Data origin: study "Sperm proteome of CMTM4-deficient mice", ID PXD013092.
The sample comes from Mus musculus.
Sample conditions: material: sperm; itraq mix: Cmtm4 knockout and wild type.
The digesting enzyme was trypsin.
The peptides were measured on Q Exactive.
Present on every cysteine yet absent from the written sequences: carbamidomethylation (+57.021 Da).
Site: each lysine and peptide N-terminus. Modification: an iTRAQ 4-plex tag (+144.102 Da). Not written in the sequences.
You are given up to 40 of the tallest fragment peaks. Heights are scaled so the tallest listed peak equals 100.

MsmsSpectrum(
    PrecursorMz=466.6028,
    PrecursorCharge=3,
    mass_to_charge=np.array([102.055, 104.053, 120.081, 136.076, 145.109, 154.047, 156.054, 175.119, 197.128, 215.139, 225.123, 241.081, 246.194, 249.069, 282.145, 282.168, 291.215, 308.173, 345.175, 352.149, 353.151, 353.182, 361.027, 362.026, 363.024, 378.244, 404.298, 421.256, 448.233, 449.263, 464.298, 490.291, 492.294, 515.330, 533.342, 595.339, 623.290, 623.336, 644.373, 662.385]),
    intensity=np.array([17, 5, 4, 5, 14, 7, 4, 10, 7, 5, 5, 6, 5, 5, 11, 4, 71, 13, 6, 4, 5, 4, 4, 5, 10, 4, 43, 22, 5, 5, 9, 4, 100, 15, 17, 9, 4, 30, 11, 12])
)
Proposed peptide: YLAMLEELK
Confidence: 99%
Not ruled out: none
PTMs: only the fixed ones
Precursor error: -1.0 ppm
Share of listed intensity explained: 75%
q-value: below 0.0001
Labelled peaks: [(102.055, "Imm-E"), (104.053, "Imm-M"), (136.076, "Imm-Y"), (145.109, "whole tag"), (291.215, "y1+"), (308.173, "b1+"), (404.298, "y2+"), (421.256, "b2+"), (464.298, "a3+"), (492.294, "b3+"), (515.330, "y3-H2O+"), (533.342, "y3+"), (595.339, "a4+"), (623.336, "b4+"), (644.373, "y4-H2O+"), (662.385, "y4+")]